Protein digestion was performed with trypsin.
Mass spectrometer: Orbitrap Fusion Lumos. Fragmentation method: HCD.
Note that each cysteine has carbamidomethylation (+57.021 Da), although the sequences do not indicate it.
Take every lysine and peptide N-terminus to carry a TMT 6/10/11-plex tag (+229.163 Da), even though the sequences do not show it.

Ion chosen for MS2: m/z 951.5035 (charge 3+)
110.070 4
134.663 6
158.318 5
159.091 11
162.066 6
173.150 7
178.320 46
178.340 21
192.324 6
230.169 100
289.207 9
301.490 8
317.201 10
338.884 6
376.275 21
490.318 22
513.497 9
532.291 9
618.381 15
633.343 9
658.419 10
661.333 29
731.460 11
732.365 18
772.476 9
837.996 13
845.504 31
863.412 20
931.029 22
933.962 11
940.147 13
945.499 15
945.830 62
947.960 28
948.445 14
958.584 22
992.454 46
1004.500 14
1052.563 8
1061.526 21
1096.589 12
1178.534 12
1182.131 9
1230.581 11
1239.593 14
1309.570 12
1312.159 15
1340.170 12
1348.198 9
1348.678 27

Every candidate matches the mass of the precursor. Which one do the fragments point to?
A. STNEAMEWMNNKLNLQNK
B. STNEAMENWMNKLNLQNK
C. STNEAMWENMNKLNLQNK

STNEAMEWMNNKLNLQNK, candidate A. Matching the b and y ions to the spectrum gives 22 for A, 18 for B and 18 for C.

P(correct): 99%
Labelled peaks: W immonium 159.091, whole tag 230.169, a1 289.207, b1 317.201, y1 376.275, y2 490.318, b3 532.291, y3 618.381, a4 633.343, y7++ 658.419, b4 661.333, y4 731.460, b5 732.365, y9++ 772.476, y10++ 837.996, y5 845.504, b6 863.412, y11++ 931.029, parent-H2O+++ 945.499, parent-NH3+++ 945.830, b12++ 947.960, y6 958.584, b7 992.454, b13++ 1004.500, y13-NH3++ 1052.563, b14++ 1061.526, y14++ 1096.589, b8 1178.534, b9 1309.570